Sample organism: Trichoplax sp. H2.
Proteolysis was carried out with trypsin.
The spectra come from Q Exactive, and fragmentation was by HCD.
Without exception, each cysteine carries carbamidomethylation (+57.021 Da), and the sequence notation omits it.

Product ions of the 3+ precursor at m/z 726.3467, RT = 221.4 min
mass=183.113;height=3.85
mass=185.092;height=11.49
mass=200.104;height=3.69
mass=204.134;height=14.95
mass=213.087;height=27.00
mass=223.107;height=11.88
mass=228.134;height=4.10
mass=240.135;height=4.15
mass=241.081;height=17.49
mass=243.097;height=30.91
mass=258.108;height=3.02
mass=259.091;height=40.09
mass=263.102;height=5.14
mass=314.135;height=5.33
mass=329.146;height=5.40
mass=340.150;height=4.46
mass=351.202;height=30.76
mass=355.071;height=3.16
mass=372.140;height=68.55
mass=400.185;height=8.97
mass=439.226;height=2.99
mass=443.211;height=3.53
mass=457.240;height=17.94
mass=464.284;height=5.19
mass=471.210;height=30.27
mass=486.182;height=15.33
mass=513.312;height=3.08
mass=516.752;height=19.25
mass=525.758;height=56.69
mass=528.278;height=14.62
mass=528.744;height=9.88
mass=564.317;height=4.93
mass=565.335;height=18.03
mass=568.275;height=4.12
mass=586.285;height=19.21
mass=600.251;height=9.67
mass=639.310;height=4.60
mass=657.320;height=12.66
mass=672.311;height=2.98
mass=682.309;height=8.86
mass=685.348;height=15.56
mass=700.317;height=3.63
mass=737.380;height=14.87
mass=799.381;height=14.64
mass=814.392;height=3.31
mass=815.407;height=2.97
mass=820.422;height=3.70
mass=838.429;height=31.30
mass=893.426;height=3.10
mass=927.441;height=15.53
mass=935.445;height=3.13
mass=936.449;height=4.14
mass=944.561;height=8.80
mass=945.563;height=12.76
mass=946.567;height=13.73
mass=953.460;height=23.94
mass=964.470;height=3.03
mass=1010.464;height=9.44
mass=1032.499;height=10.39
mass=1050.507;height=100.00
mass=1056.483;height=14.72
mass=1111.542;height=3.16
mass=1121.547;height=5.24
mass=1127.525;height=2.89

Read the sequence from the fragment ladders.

Precursor (3+) at m/z 726.3467: neutral mass 2176.018 Da.

y series read C-terminus first; origin at water plus a proton (19.018):
y2 204.134: +185.116 = perhaps G + K (order unknown)
y3 351.202: +147.068 = F
y4 464.284: +113.082 = L/I
y5 565.335: +101.051 = T
y7 737.380: +172.045 = perhaps D + G (order unknown)
y8 838.429: +101.049 = T
y9 953.460: +115.031 = D
y10 1050.507: +97.047 = P
y11 1121.547: +71.040 = A
Step from the last y ion to MH+: 1055.48 = unidentified residues

b ions read from the N-terminal end; the starting point is a proton (1.007):
b2 243.097: +242.090 = perhaps N + Q (order unknown)
b3 372.140: +129.043 = E
b4 471.210: +99.070 = V
b5 600.251: +129.041 = E
b7 799.381: +199.130 = perhaps A + K (order unknown)
b8 927.441: +128.060 = Q
b9 1056.483: +129.042 = E
b10 1127.525: +71.042 = A

The steps fix <242.090>EVE<199.130>QEAPDT<172.045>TLF<185.116>, where a mass stands for residues that they leave open. L = Leu or Ile.

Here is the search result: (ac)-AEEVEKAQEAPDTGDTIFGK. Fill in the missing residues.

242.090: (ac)-AE, 242.090 by calculation
199.130: KA, 199.132 by calculation
172.045: GD, 172.048 by calculation
185.116: GK, 185.116 by calculation
Its calculated mass is 2176.017 Da, and the precursor gives 2176.018.

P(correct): 0.99
Interpreted peaks:
* 204.134 = y2
* 351.202 = y3
* 464.284 = y4
* 565.335 = y5
* 737.380 = y7
* 838.429 = y8
* 953.460 = y9
* 1050.507 = y10
* 525.758 = y10^2
* 1121.547 = y11
* 1032.499 = y19^2
* 243.097 = b2
* 372.140 = b3
* 471.210 = b4
* 600.251 = b5
* 799.381 = b7
* 927.441 = b8
* 1056.483 = b9
* 528.744 = b9^2
* 1127.525 = b10
* 820.422 = y8-H2O
* 935.445 = y9-H2O
* 516.752 = y10-H2O^2
* 443.211 = a4
* 185.092 = internal PD-CO
* 200.104 = internal AQ
* 213.087 = internal PD
* 241.081 = internal EE-H2O
* 258.108 = internal QE
* 259.091 = internal EE
* 314.135 = internal PDT
* 329.146 = internal AQE
* 400.185 = internal AQEA
* 457.240 = internal EKAQ
* 486.182 = internal PDTGD